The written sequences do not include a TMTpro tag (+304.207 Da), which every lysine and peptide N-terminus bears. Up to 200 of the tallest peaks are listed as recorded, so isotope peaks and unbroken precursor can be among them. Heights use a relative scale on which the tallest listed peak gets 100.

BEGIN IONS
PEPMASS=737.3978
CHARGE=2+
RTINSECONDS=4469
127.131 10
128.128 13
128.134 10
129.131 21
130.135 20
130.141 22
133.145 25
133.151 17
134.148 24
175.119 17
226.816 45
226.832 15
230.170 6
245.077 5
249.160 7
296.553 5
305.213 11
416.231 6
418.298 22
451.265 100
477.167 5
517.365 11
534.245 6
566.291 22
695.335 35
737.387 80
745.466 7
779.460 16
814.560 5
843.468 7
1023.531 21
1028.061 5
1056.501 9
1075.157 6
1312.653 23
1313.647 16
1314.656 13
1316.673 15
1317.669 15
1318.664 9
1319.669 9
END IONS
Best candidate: IVFDEN[Deamidated]YIR
Estimated confidence: secure, 99%
Modified residues: deamidation on N6
Molecular formula: C62[13C]7H105N13[15N]2O20
Theoretical neutral mass: 1472.7836 Da
Precursor mass error: -1.7 ppm
Matched intensity: 59%
Bond coverage: 6 of 8
Source protein: Cytochrome c oxidase subunit 2 (ctaC, Q6MR15)
Residues: 268-276
Protein's organism: Bdellovibrio bacteriovorus
Order not fixed by the main ion series: F3-D4, Y7-I8
What each peak is: tag reporter (127.13), tag reporter (128.13), tag reporter (128.13), tag reporter (129.13), tag reporter (130.14), tag reporter (130.14), tag reporter (133.15), tag reporter (133.15), tag reporter (134.15), y1 (175.12), int DE (245.08), whole tag (305.21), b1 (418.30), y3 (451.27), b2 (517.37), y4 (566.29), y5 (695.34), b4 (779.46), b6 (1023.53), y8 (1056.50)

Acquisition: Cleavage enzyme: trypsin. The instrument was Orbitrap Fusion Lumos.